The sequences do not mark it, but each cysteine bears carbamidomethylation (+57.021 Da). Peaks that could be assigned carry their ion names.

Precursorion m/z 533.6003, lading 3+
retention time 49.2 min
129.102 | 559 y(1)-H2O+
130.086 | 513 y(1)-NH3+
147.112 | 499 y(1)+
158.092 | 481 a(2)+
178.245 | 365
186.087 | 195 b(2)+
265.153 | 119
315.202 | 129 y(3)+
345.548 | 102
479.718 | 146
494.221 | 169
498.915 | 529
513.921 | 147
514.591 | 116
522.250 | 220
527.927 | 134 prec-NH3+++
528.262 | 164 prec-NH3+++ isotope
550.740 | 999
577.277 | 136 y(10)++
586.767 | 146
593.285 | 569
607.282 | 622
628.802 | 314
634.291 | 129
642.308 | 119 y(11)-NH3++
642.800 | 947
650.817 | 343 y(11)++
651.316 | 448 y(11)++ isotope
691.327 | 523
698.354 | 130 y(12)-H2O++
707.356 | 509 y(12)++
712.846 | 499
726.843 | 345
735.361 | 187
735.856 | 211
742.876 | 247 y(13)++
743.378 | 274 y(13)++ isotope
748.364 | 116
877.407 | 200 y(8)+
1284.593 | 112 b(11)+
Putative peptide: NALFYLPENLAPAK, carrying a calcium ion in place of two protons (+37.947 Da) at an undetermined site
Confidence: fairly confident, 90%
Alternative assignments: -
Observed mass: 1597.779 Da

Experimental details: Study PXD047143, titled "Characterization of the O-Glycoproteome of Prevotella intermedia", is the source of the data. Species: Prevotella intermedia ATCC 25611 = DSM 20706. Protein digestion was performed with trypsin. Instrument for these spectra: Orbitrap Fusion Lumos.